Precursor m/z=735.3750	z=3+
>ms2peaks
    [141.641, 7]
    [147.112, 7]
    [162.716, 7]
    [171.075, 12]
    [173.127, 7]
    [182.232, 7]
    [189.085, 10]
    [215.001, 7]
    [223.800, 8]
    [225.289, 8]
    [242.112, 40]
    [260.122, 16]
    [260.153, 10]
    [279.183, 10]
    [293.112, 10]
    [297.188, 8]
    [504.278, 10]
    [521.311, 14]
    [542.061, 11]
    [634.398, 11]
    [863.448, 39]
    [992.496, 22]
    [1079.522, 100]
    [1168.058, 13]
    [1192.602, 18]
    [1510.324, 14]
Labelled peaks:
- y1 +K, 147.112
- y4 +NFI, 521.311
- y5 +L, 634.398
- y7 +ND, 863.448
- y8 +E, 992.496
- y9 +S, 1079.522
- y10 +L, 1192.602
- b2 +ST, 189.085
- b3 +A, 260.122
- y4-NH3, 504.278
- b2-H2O, 171.075
- b3-H2O, 242.112
- YE internal, 293.112
Matches:
* STAISLFYELSENDLNFIK (confidence 0.99)
Theoretical neutral mass: 2203.1049 Da
Error: -0.8 ppm
Bonds covered: 9 of 18
Source protein: Elongation factor 2 (EEF2, P13639)
Protein positions: 72-90
Measured neutral mass: 2203.103 Da

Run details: The analysed material came from Homo sapiens. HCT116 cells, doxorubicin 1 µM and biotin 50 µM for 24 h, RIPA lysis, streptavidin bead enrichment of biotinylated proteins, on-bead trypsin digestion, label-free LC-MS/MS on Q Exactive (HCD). Digestion was done with trypsin. The mass spectrometer was Q Exactive. Fragment m/z values are singly charged equivalents where a charge could be assigned, and as recorded otherwise.